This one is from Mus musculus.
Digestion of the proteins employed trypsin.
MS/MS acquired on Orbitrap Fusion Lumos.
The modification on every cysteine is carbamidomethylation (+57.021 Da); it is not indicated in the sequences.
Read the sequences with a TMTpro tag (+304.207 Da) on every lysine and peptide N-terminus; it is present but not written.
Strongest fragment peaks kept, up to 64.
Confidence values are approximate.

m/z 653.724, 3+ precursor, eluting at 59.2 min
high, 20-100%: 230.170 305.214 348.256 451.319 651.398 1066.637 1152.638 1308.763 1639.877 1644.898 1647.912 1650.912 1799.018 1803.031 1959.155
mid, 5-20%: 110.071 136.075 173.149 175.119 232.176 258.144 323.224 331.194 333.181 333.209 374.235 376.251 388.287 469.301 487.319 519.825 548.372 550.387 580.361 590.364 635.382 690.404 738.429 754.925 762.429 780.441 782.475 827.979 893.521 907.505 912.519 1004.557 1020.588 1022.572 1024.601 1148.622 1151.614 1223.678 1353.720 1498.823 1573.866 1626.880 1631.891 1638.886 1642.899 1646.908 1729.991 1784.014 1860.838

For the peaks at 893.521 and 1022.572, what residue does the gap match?
That is a gap of 129.051, so it matches glutamate (E) (residue mass 129.043).

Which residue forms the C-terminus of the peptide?
K = lysine.

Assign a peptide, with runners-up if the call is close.
AKEELEAEK [near certain, 99%]

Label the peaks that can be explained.
y1 451.319
a1 348.256
whole tag 305.214
parent 1959.155
b4 1066.637
b6 1308.763
y3 651.398
y2 580.361
y5 893.521
b1 376.251
y7 1151.614
y4 780.441
b7++ 690.404
y6 1022.572
b5++ 590.364
b8++ 754.925
y6-H2O 1004.557
y4-H2O 762.429
b3++ 469.301

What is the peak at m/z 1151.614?
The ion y7 accounts for m/z 1151.614: the last 7 residues (EELEAEK), charge 1+.

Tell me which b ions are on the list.
b1, b3, b4, b5, b6, b7 and b8.